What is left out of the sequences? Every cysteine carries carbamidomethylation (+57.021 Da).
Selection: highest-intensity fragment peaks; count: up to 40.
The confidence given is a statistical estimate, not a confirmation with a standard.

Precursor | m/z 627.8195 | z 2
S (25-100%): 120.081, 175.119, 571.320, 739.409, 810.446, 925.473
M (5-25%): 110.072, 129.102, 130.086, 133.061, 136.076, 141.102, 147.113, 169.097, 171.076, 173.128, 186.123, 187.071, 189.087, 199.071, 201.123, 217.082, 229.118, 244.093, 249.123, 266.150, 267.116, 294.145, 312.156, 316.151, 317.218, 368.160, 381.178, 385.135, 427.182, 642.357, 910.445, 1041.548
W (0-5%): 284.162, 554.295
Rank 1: ESIDAPAPIADR (secure, 99%)
Theoretical neutral mass: 1253.6252 Da
Bonds covered: 7 of 11
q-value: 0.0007
Assignments:
int. AP-CO 141.102
int. AP 169.097
int. SI-CO 173.128
y1+ 175.119
int. DA 187.071
a2+ 189.087
b2-H2O+ 199.071
int. SI 201.123
b2+ 217.082
int. ID 229.118
int. PAP 266.150
b3-H2O+ 312.156
int. SID 316.151
b4-H2O+ 427.182
y5-NH3+ 554.295
y5+ 571.320
y6+ 642.357
y7+ 739.409
y8+ 810.446
y9+ 925.473

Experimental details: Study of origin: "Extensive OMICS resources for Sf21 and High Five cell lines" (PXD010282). The study's record names Spodoptera frugiperda and Trichoplusia ni. Sample details: strain: Sf21; material: cells; extract: tryptic peptides, high pH reversed-phase prefractionated; method: MaxQuant Andromeda peak list, HCD FTMS. Proteins were cut into peptides with trypsin. Where isotope peaks gave a fragment's charge, it was converted to its singly charged m/z.